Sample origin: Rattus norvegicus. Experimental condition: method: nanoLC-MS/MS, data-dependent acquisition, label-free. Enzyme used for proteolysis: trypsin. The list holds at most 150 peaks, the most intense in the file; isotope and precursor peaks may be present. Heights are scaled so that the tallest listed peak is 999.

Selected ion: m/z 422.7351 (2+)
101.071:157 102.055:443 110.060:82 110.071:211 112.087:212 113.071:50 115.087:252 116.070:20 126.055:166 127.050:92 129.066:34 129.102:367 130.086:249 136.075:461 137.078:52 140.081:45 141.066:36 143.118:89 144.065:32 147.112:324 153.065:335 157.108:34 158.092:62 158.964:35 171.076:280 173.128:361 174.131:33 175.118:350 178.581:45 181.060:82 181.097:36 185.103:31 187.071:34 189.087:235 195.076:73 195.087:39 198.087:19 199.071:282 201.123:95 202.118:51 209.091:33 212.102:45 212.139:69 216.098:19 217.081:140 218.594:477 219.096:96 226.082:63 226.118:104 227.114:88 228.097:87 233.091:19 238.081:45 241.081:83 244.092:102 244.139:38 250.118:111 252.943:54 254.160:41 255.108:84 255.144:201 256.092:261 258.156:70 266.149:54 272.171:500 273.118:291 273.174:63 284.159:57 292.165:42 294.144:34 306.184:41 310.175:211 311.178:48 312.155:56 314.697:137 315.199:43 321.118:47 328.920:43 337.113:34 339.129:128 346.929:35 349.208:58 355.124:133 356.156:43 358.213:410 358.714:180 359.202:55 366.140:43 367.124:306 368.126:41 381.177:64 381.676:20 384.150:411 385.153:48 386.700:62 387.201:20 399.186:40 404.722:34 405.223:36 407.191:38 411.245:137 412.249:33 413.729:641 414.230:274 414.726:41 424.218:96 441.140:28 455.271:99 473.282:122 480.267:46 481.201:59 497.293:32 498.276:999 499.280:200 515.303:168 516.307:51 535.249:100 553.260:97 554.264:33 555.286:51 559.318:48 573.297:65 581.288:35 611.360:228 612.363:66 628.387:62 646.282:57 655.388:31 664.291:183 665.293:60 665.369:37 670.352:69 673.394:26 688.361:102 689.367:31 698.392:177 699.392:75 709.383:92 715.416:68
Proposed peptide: ESISRPR (95%)
Modifications: none
Molecular formula: C34H61N13O12
Backbone bonds with an ion: 5 of 6
Protein: Pro-epidermal growth factor (Egf, P07522)
Organism: Rattus norvegicus
Neutral mass: 843.456 Da
Peak assignments:
102.055  a1
112.087  immonium R-17
157.108  y1-18
158.092  y1-17
175.118  y1
189.087  a2
199.071  b2-18
217.081  b2
254.160  y2-18
255.144  y2-17
258.156  y4^2
272.171  y2
273.174  y2 M+1
306.184  y5-17^2
312.155  b3-18
314.697  y5^2
315.199  y5^2 M+1
349.208  y6-18^2
358.213  y6^2
358.714  y6^2 M+1
399.186  b4-18
411.245  y3-17
412.249  y3-17 M+1
413.729  precursor-18^2
414.230  precursor-18^2 M+1
497.293  y4-18
498.276  y4-17
499.280  y4-17 M+1
515.303  y4
516.307  y4 M+1
555.286  b5-18
573.297  b5
611.360  y5-17
612.363  y5-17 M+1
628.387  y5
670.352  b6
698.392  y6-17
699.392  y6-17 M+1
715.416  y6